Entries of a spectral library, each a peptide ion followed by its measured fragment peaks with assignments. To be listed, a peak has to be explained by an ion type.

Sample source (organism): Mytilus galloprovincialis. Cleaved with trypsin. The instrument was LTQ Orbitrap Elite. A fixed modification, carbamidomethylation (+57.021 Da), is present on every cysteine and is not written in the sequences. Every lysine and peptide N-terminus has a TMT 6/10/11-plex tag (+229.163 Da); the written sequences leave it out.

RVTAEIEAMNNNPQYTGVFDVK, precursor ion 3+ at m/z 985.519
104.053|80[Imm-M] 120.081|80[Imm-F] 136.076|240[Imm-Y] 198.123|126[internal PQ-CO] 226.118|640[internal PQ] 230.170|1000[intact tag] 322.140|67[internal YTG] 376.275|722[y1] 386.271|77[b1] 389.181|127[internal PQY]
475.343|969[y2] 590.370|507[y3] 615.840|94[b9 2+] 640.400|112[b4-NH3] 737.438|957[y4] 758.470|179[a5] 769.439|200[b5-NH3] 778.390|99[b12-NH3 2+] 786.466|441[b5] 836.502|230[y5]
882.523|127[b6-NH3] 893.526|502[y6] 899.554|102[b6] 994.574|589[y7] 1000.596|321[a7] 1011.568|148[b7-NH3] 1028.592|927[b7] 1071.628|204[a8] 1099.628|981[b8] 1157.639|446[y8]
1202.672|360[a9] 1230.667|159[b9] 1316.721|183[a10] 1344.704|373[b10] 1430.757|174[a11] 1458.752|674[b11] 1544.805|269[a12] 1555.769|117[b12-NH3] 1572.806|237[b12] 1573.797|282[b12 isotope]
Chance of being right: 99%

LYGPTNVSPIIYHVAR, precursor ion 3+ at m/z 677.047
110.070|286[Imm-H] 136.075|346[Imm-Y] 175.118|129[y1] 183.148|185[internal PI-CO] 209.138|80[internal HV-CO] 211.142|174[internal PI] 230.168|601[intact tag] 237.133|99[internal HV] 246.154|57[y2] 273.133|49[internal YH-CO]
298.173|56[internal SPI] 301.127|188[internal YH] 315.257|155[a1] 324.225|59[internal PII] 343.252|425[b1] 400.195|104[internal YHV] 414.209|87[internal IYH] 465.253|61[y4-NH3] 478.318|53[a2] 482.279|115[y4]
506.314|361[b2] 563.335|1000[b3] 624.344|86[internal PIIYH] 645.342|348[y5] 733.438|79[a5] 743.424|201[b5-H2O] 758.424|318[y6] 761.434|278[b5] 847.481|196[a6] 871.505|129[y7]
875.477|479[b6] 946.542|45[a7] 968.560|531[y8] 974.536|40[b7] 1055.592|218[y9]
Chance of being right: 99%

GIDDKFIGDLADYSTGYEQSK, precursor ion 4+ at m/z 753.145
101.071|31[Imm-Q] 102.055|46[Imm-E] 120.081|186[Imm-F] 136.075|1000[Imm-Y] 193.097|123[internal GY-CO] 221.093|38[internal GY] 230.170|280[intact tag] 251.102|77[internal YS] 287.192|39[b1] 376.275|178[y1]
463.307|414[y2] 473.293|31[internal DK] 515.302|102[b3] 573.355|75[y3-H2O] 574.339|121[y3-NH3] 591.365|344[y3] 630.329|158[b4] 702.396|126[y4-H2O] 720.408|266[y4] 766.941|31[b10 2+]
802.455|61[b11 2+] 883.467|42[y5] 922.479|34[y6-H2O] 940.492|118[y6] 987.585|146[b5] 1134.651|235[b6] 1247.737|159[b7] 1419.788|670[b9] 1718.930|768[b12]
Chance of being right: 99%

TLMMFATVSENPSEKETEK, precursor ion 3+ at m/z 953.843
120.081|135[Imm-F] 230.171|1000[intact tag] 303.224|117[a1] 331.217|289[b1] 376.277|96[y1] 416.308|85[a2] 444.302|385[b2] 487.308|60[y2-H2O] 575.342|427[b3] 606.368|87[y3]
616.352|63[internal EKE] 678.384|81[a4] 706.382|386[b4] 825.460|94[a5] 853.455|272[b5] 924.490|265[b6] 1007.522|89[b7-H2O] 1025.538|139[b7] 1092.664|111[y5] 1208.593|61[y17 2+]
1405.780|314[y8] 1735.896|87[y11]
Chance of being right: 99%